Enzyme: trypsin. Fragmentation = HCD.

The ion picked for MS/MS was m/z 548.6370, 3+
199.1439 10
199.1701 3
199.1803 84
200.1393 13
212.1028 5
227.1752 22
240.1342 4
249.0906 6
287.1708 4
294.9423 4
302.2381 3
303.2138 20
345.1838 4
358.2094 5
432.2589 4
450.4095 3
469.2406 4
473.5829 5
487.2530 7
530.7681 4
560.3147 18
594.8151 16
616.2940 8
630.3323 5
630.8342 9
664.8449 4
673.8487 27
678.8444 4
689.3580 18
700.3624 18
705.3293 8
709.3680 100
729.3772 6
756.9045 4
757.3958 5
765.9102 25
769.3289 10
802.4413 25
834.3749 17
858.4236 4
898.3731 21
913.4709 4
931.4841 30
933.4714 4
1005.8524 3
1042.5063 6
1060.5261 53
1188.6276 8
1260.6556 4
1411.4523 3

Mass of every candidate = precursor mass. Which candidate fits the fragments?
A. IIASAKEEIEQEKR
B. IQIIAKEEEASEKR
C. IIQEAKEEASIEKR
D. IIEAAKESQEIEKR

A (IIASAKEEIEQEKR).

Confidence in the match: 0.99
Fragment matches: a2 (199.1803), AK internal (200.1393), b2 (227.1752), SAK internal (287.1708), y2 (303.2138), y5^2 (345.1838), ASAK internal (358.2094), y3 (432.2589), y8^2 (530.7681), y4 (560.3147), y9^2 (594.8151), y10^2 (630.3323), y11-18^2 (664.8449), y11^2 (673.8487), y5 (689.3580), y12-18^2 (700.3624), y12^2 (709.3680), y13-18^2 (756.9045), y13-17^2 (757.3958), y13^2 (765.9102), y6 (802.4413), y7-18 (913.4709), y7 (931.4841), y8 (1060.5261), y9 (1188.6276)